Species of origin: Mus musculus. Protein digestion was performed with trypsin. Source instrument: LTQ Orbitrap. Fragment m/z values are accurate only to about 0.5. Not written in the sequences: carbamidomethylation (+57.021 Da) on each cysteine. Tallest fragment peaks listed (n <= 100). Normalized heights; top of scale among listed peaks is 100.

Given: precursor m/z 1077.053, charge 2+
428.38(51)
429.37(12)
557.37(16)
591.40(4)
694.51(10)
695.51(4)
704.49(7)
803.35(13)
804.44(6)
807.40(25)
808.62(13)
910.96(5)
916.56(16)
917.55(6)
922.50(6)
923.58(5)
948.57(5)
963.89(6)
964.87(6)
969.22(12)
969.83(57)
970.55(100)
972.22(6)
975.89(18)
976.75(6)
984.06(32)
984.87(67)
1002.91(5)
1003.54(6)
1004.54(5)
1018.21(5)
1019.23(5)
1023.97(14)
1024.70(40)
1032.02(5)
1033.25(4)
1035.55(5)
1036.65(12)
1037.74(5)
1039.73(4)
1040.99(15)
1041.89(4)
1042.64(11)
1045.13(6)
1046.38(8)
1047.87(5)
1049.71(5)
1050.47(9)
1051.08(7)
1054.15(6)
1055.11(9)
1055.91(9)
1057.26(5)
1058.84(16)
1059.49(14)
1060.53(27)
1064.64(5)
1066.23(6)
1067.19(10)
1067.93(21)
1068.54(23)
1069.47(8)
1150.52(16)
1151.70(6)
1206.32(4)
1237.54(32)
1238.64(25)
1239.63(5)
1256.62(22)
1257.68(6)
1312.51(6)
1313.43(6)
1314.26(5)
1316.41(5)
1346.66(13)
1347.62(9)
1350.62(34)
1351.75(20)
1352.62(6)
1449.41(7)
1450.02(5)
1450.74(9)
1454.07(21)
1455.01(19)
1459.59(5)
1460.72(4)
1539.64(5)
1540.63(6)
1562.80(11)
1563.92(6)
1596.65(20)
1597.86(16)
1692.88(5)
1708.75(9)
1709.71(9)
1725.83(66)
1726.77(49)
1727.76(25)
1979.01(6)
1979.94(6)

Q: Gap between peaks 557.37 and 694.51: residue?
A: The spacing of 137.14 matches histidine (H), whose residue mass is 137.06.

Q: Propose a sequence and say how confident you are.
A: ADFKELVLSNNDLHEPGVR, almost certain

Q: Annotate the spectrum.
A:
428.38 → y4+
429.37 → y4+ iso1
557.37 → y5+
591.40 → b5+
694.51 → y6+
695.51 → y6+ iso1
704.49 → b6+
803.35 → b7+
804.44 → b7+ iso1
807.40 → y7+
916.56 → b8+
917.55 → b8+ iso1
922.50 → y8+
984.06 → y17++
1003.54 → b9+
1004.54 → b9+ iso1
1036.65 → y9+
1037.74 → y9+ iso1
1067.93 → prec-H2O++
1150.52 → y10+
1151.70 → y10+ iso1
1237.54 → y11+
1238.64 → y11+ iso1
1346.66 → b12+
1347.62 → b12+ iso1
1350.62 → y12+
1351.75 → y12+ iso1
1459.59 → b13+
1460.72 → b13+ iso1
1562.80 → y14+
1563.92 → y14+ iso1
1596.65 → b14+
1708.75 → b15-NH3+
1709.71 → b15-NH3+ iso1
1725.83 → b15+
1726.77 → b15+ iso1
1979.01 → b18+
1979.94 → b18+ iso1